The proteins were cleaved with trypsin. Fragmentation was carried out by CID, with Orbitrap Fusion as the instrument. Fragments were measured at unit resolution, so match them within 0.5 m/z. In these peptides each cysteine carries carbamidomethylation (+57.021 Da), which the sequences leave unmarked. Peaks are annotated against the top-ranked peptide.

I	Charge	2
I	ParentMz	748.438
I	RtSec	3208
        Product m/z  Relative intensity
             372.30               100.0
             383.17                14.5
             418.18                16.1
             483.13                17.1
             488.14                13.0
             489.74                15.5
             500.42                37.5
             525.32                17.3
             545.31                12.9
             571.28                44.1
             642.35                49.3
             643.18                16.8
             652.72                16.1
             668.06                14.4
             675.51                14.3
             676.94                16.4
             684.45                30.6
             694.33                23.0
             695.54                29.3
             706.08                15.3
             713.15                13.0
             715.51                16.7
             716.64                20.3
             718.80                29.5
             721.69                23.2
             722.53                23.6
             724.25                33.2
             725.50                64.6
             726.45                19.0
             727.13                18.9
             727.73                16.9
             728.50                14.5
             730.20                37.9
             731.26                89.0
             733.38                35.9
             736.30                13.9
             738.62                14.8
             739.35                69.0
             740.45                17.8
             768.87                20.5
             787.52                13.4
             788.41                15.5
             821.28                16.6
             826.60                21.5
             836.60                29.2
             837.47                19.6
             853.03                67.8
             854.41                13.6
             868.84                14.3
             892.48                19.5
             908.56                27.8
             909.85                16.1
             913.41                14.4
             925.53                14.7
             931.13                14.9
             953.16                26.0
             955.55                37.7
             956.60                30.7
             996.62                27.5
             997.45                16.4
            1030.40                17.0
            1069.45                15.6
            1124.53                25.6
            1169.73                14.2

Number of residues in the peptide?
A total of 15 residues.

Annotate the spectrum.
372.30 (y4), 500.42 (y5 +Q), 571.28 (y6 +A), 642.35 (y7 +A), 826.60 (y9 +AI), 955.55 (y10 +E), 1169.73 (y12 +TI), 684.45 (y14++ +VV), 854.41 (b8), 925.53 (b9 +A), 996.62 (b10 +A), 1124.53 (b11 +Q), 836.60 (b8-H2O), 908.56 (b9-NH3), 739.35 (prec-H2O++), 643.18 (y7 13C), 997.45 (b10 13C)

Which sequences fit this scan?
QVVTIEAIAAQPAGK, probability 99%

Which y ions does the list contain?
y4, y5, y6, y7, y9, y10, y12 and y14.

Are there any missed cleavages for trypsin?
Zero.